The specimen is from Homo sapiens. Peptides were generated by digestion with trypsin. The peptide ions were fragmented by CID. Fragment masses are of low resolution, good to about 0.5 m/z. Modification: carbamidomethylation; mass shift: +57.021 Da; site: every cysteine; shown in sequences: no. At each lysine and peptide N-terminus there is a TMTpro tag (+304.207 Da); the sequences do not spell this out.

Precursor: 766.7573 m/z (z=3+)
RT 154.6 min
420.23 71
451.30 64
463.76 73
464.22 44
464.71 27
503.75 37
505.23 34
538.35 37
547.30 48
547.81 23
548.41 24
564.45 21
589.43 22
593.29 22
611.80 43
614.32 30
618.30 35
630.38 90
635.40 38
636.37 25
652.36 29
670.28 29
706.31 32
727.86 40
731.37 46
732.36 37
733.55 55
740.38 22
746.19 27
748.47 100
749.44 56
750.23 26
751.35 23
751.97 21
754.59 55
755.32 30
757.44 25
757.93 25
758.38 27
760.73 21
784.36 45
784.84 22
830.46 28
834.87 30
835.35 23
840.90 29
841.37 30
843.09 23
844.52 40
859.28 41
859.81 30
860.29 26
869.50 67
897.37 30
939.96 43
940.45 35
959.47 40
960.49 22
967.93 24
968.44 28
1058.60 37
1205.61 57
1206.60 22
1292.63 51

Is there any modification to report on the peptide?
Nope.

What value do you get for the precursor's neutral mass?
That works out to 2297.250 Da: (m/z − 1.00728) × 3.

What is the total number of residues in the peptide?
Residues: 18.

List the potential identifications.
DPIPAAHSFVDLLLCVAR
Est. probability: 99%
Lower-ranked matches: nothing close

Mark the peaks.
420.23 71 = b1
451.30 64 = none
463.76 73 = none
464.22 44 = none
464.71 27 = none
503.75 37 = b7^2
505.23 34 = y4
538.35 37 = none
547.30 48 = b8^2
547.81 23 = none
548.41 24 = none
564.45 21 = none
589.43 22 = none
593.29 22 = none
611.80 43 = none
614.32 30 = none
618.30 35 = y5
630.38 90 = b3
635.40 38 = none
636.37 25 = none
652.36 29 = none
670.28 29 = b10^2
706.31 32 = none
727.86 40 = b11^2
731.37 46 = y6
732.36 37 = none
733.55 55 = none
740.38 22 = none
746.19 27 = none
748.47 100 = none
749.44 56 = none
750.23 26 = none
751.35 23 = none
751.97 21 = none
754.59 55 = none
755.32 30 = none
757.44 25 = none
757.93 25 = none
758.38 27 = none
760.73 21 = prec-18^3
784.36 45 = b12^2
784.84 22 = none
830.46 28 = none
834.87 30 = y15^2
835.35 23 = none
840.90 29 = none
841.37 30 = b13^2
843.09 23 = none
844.52 40 = y7
859.28 41 = none
859.81 30 = none
860.29 26 = none
869.50 67 = b6
897.37 30 = b14^2
939.96 43 = y17^2
940.45 35 = none
959.47 40 = y8
960.49 22 = y8+i
967.93 24 = none
968.44 28 = none
1058.60 37 = y9
1205.61 57 = y10
1206.60 22 = y10+i
1292.63 51 = y11

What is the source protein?
Integrator complex assembly factor BRAT1 (BRAT1, Q6PJG6), residues 251 to 268.

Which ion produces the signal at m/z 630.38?
The m/z 630.38 peak is b3, meaning the first 3 residues (DPI), charge 1+.